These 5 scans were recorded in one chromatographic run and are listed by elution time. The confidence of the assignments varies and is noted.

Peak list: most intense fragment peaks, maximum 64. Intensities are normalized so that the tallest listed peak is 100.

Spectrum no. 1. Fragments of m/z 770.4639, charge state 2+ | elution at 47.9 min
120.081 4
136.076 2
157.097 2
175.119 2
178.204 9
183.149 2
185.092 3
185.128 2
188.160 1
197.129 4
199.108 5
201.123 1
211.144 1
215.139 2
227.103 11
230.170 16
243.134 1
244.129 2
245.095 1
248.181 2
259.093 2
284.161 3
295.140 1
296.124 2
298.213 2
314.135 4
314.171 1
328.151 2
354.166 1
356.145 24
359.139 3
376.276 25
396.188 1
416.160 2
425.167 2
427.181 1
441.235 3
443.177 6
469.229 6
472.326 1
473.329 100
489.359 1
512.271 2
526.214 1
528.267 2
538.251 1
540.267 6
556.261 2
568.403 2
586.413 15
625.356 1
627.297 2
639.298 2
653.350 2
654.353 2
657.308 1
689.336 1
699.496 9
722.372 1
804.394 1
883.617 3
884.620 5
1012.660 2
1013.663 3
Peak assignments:
  376.276 y1 +K(tmt)
  473.329 y2 +P
  586.413 y3 +L
  699.496 y4 +L
  883.617 y6 +IA
  1012.660 y7 +E
  215.139 b2 +LT
  528.267 b5 +SPE
  657.308 b6 +E
  568.403 y3-H2O
  197.129 b2-H2O
  284.161 b3-H2O
  639.298 b6-H2O
  157.097 int(SP-CO)
  183.149 int(LP-CO)
  185.092 int(SP)
  185.128 int(IA)
  199.108 int(PE-CO)
  211.144 int(LP)
  227.103 int(PE)
  243.134 int(EI)
  259.093 int(EE)
  296.124 int(SPE-H2O)
  298.213 int(IAL)
  314.135 int(SPE)
  314.171 int(EIA)
  356.145 int(PEE)
  443.177 int(SPEE)
  469.229 int(PEEI)
  540.267 int(PEEIA)
  653.350 int(PEEIAL)
  230.170 intact tag
Call: LTSPEEIALLPK(tmt) 0.99
Modified residues: a TMT 6/10/11-plex tag on K12 | Calculated monoisotopic mass: 1538.9123 Da | Source protein: 5-formyltetrahydrofolate cyclo-ligase (Mthfsl, L7N466)

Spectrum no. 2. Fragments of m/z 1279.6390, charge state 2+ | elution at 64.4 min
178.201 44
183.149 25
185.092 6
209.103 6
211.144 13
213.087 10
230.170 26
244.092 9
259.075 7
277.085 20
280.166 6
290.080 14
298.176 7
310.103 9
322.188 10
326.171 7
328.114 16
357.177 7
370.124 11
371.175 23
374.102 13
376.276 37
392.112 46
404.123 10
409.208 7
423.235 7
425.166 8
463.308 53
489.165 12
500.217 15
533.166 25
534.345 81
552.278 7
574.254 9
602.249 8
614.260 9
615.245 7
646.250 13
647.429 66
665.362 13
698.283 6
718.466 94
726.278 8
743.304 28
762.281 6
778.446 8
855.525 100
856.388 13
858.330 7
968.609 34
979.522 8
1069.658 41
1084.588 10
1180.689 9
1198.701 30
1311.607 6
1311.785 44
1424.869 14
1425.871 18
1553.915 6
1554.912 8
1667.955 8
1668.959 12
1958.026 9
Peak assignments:
  376.276 y1 +K(tmt)
  463.308 y2 +S
  534.345 y3 +A
  647.429 y4 +I
  718.466 y5 +A
  855.525 y6 +H
  968.609 y7 +L
  1069.658 y8 +T
  1198.701 y9 +E
  1311.785 y10 +L
  1424.869 y11 +I
  1553.915 y12 +E
  1667.955 y13 +N
  277.085 b2 +M(ox)E
  392.112 b3 +D
  489.165 b4 +P
  602.249 b5 +I
  762.281 b6 +C(cam)
  1180.689 y9-H2O
  213.087 b2-CH4SO
  259.075 b2-H2O
  328.114 b3-CH4SO
  374.102 b3-H2O
  425.166 b4-CH4SO
  698.283 b6-CH4SO
  574.254 a5
  183.149 int(PI-CO)
  209.103 int(HA)
  211.144 int(PI)
  244.092 int(EN)
  290.080 int(C(cam)E)
  322.188 int(LHA)
  326.171 int(DPI)
  357.177 int(NEI)
  371.175 int(PIC(cam))
  404.123 int(C(cam)EN)
  423.235 int(TLHA)
  500.217 int(PIC(cam)E)
  533.166 int(C(cam)ENE)
  614.260 int(PIC(cam)EN)
  743.304 int(PIC(cam)ENE)
  230.170 intact tag
  1425.871 y11 M+1
  1554.912 y12 M+1
  1668.959 y13 M+1
Call: M(ox)EDPIC(cam)ENEILETLHAIASK(tmt) 0.99
Modified residues: oxidation on M1, carbamidomethylation on C6 and a TMT 6/10/11-plex tag on K20 | Calculated monoisotopic mass: 2557.2607 Da | Source protein: Glycine dehydrogenase (decarboxylating), mitochondrial (Gldc, Q91W43)

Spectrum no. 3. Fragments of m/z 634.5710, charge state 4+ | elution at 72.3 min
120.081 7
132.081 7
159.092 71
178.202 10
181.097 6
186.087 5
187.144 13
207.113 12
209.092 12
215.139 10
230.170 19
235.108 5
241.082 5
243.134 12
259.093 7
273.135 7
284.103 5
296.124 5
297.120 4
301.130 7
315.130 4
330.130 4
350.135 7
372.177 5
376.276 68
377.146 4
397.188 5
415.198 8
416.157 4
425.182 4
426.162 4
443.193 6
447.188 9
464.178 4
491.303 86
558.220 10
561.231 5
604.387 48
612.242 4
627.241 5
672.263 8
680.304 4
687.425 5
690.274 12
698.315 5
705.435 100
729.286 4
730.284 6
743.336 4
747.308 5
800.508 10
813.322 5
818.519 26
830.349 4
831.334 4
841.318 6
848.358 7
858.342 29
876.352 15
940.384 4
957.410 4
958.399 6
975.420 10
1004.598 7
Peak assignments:
  376.276 y1 +K(tmt)
  491.303 y2 +D
  604.387 y3 +L
  705.435 y4 +T
  818.519 y5 +L
  1004.598 y6 +W
  690.274 b6
  876.352 b7 +W
  975.420 b8 +V
  687.425 y4-H2O
  800.508 y5-H2O
  209.092 b2-H2O
  296.124 b3-H2O
  443.193 b4-H2O
  558.220 b5-H2O
  672.263 b6-H2O
  858.342 b7-H2O
  957.410 b8-H2O
  958.399 b8-NH3
  848.358 a7
  186.087 int(AN)
  187.144 int(LT-CO)
  207.113 int(SF-CO)
  215.139 int(LT)
  235.108 int(SF)
  241.082 int(EE-H2O)
  243.134 int(IE)
  259.093 int(EE)
  273.135 int(NW-CO)
  297.120 int(EAN-H2O)
  301.130 int(NW)
  315.130 int(EAN)
  330.130 int(EEA)
  350.135 int(SFD)
  372.177 int(IEE)
  377.146 int(FDN)
  416.157 int(DNW)
  447.188 int(PSFD)
  464.178 int(SFDN)
  561.231 int(PSFDN)
  747.308 int(PSFDNW)
  120.081 imm F
  159.092 imm W
  230.170 intact tag
Call: EPSFDNWVIEEANWLTLDK(tmt) 0.99
Modified residues: a TMT 6/10/11-plex tag on K19 | Calculated monoisotopic mass: 2534.2532 Da | Source protein: Glycine N-methyltransferase (Gnmt, Q9QXF8)

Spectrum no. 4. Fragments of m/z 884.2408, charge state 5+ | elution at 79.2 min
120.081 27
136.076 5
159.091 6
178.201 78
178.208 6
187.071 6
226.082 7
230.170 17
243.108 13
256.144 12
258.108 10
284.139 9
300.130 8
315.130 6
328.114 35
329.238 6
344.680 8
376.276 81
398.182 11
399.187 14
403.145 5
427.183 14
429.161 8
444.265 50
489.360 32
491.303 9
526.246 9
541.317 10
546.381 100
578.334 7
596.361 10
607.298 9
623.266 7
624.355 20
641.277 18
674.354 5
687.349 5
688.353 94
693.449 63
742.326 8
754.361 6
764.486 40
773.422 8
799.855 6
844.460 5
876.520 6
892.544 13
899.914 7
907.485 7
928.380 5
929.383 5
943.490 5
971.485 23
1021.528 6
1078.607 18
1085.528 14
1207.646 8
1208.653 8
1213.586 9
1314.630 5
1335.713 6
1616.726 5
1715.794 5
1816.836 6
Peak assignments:
  376.276 y1 +K(tmt)
  489.360 y2 +I
  546.381 y3 +G
  693.449 y4 +F
  764.486 y5 +A
  892.544 y6 +Q
  1078.607 y8 +GE
  1207.646 y9 +E
  1335.713 y10 +Q
  329.238 b1 +(tmt)-V
  444.265 b2 +D
  541.317 b3 +P
  688.353 b4 +M(ox)
  971.485 b6 +PW
  1085.528 b7 +N
  1213.586 b8 +Q
  1314.630 b9 +T
  624.355 b4-CH4SO
  907.485 b6-CH4SO
  1021.528 b7-CH4SO
  943.490 a6
  187.071 int(EG)
  243.108 int(NQ)
  256.144 int(PW-CO)
  258.108 int(QE)
  284.139 int(PW)
  300.130 int(NQG)
  315.130 int(QEG)
  328.114 int(PDD)
  398.182 int(PWN)
  403.145 int(TEGD)
  427.183 int(PDDV)
  429.161 int(TPDD)
  641.277 int(PDDVVD)
  120.081 imm F
  159.091 imm W
  230.170 intact tag
  1208.653 y9 M+1
Call: (tmt)-VDPM(ox)PWNQTEGDVTPDDVVDLVNQGLQEGEQAFGIK(tmt) picked at isotope +2 0.65; (tmt)-VDPM(ox)PWNQTEGDVTPDDVVDLVN(deam)QGLQEGEQAFGIK(tmt) picked at isotope +1 0.20; none of these 0.15
Source protein: Adenosine deaminase (Ada, P03958)

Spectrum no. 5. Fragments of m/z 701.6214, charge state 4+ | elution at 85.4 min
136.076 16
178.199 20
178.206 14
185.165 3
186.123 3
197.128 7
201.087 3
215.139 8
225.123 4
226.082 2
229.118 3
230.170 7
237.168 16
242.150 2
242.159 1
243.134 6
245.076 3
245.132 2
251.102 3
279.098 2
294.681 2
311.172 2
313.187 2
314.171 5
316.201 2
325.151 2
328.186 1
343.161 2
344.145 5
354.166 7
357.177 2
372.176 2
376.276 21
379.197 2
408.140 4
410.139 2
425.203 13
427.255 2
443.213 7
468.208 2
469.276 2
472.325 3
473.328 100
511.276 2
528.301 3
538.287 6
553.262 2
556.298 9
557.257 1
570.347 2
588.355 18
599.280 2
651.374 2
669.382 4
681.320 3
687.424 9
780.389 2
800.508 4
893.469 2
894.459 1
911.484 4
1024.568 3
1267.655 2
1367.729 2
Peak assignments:
  376.276 y1 +K(tmt)
  473.328 y2 +P
  237.168 y2++
  588.355 y3 +D
  294.681 y3++
  687.424 y4 +V
  800.508 y5 +L
  243.134 b2 +EL
  372.176 b3 +E
  443.213 b4 +A
  556.298 b5 +L
  669.382 b6 +I
  911.484 b8 +QN
  1024.568 b9 +L
  1267.655 b11 +EN
  570.347 y3-H2O
  225.123 b2-H2O
  354.166 b3-H2O
  425.203 b4-H2O
  538.287 b5-H2O
  651.374 b6-H2O
  893.469 b8-H2O
  894.459 b8-NH3
  215.139 a2
  528.301 a5
  201.087 int(EA)
  229.118 int(VE)
  242.150 int(IQ)
  245.076 int(ED)
  245.132 int(ML)
  251.102 int(DY-CO)
  279.098 int(DY)
  313.187 int(NVV)
  314.171 int(LEA)
  325.151 int(ENV-H2O)
  328.186 int(VVE)
  343.161 int(ENV)
  344.145 int(VED)
  357.177 int(NLE)
  408.140 int(EDY)
  410.139 int(DYM)
  427.255 int(LEAL)
  469.276 int(LIQN)
  136.076 imm Y
  230.170 intact tag
Call: ELEALIQNLENVVEDYMLVDPK(tmt) 0.99
Modified residues: a TMT 6/10/11-plex tag on K22 | Calculated monoisotopic mass: 2802.4564 Da | Source protein: Vigilin (Hdlbp, Q8VDJ3)

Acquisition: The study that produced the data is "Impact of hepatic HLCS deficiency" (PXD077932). Sample source (organism): Mus musculus. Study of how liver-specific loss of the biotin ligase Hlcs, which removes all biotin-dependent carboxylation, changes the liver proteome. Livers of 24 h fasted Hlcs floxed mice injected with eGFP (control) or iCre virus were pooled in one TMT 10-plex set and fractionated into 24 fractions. Sample details: run type: fraction series; material: liver; genotype: Hlcs floxed; time: 24 h fasted; tmt mix: eGFP-injected control and iCre-injected Hlcs liver knockout; fraction: 1. Digestion was done with trypsin. The mass spectrometer used was Orbitrap Fusion Lumos, with HCD as the fragmentation method.